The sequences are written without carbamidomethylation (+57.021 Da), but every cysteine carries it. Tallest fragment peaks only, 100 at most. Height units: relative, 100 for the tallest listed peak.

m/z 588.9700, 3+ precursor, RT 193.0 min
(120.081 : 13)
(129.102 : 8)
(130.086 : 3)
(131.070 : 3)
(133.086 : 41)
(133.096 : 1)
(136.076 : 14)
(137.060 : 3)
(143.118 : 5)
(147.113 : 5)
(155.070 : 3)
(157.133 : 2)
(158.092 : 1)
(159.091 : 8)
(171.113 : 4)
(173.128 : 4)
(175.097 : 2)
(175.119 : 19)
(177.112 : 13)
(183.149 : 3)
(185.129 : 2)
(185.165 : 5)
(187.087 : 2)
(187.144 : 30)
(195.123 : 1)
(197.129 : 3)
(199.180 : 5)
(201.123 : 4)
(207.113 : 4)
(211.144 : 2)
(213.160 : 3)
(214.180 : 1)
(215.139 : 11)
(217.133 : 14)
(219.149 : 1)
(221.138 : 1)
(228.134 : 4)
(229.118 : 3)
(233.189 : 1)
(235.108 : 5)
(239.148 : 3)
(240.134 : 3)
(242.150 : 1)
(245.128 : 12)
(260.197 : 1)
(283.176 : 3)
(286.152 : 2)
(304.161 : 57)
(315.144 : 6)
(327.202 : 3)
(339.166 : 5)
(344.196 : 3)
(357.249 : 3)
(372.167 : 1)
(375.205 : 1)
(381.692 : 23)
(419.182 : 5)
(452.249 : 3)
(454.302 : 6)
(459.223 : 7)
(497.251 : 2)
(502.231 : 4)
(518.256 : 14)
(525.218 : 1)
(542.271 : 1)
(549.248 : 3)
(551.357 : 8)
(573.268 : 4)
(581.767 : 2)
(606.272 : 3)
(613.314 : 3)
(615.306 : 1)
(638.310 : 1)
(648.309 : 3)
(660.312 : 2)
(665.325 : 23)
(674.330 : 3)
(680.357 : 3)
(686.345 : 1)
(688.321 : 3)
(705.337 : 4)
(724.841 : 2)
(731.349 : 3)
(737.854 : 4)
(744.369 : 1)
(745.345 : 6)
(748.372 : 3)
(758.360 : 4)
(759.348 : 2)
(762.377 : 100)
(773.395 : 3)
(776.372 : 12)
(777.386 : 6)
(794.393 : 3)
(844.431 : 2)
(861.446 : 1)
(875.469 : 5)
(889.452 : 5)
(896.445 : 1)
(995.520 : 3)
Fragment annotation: y1 (175.119), y2 (304.161), y4 (518.256), y5 (665.325), y6 (762.377), y6²⁺ (381.692), y7 (875.469), b2 (235.108), b4 (549.248), b5 (606.272), b6 (705.337), b7 (776.372), b8 (889.452), y1-NH3 (158.092), y2-H2O (286.152), y6-H2O (744.369), y6-NH3 (745.345), b7-H2O (758.360), b7-NH3 (759.348), a2 (207.113), a7 (748.372), internal VA-CO (143.118), internal AL-CO (157.133), internal VA (171.113), internal LP-CO (183.149), internal AL (185.129), internal LP (211.144), internal PF-CO (217.133), internal GVA (228.134), internal PF (245.128), internal WQ (315.144), internal PFV (344.196), internal WQG (372.167), internal PFVD (459.223), F immonium (120.081), Y immonium (136.076), W immonium (159.091)
Rank 1: YAWQGVALLPFVDER via the M+1 peak [probable, 90%]
PTMs: none | Molecular formula: C84H122N20O22 | Calculated mass: 1762.9043 Da | Share of listed intensity explained: 60% | Backbone bonds with an ion: 11 of 14 | Protein match: 5'-3' exoribonuclease 2 (XRN2, Q9H0D6) | Location: 642-656 | Precursor neutral mass: 1763.888 Da (M+1 peak)

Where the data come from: This sample is of Homo sapiens origin. The sample: run type: fraction series; strain: HEK293; material: cells; dose: 250 µg peptide; fraction: 03. Digestion of the proteins employed trypsin. Ions fragmented via HCD.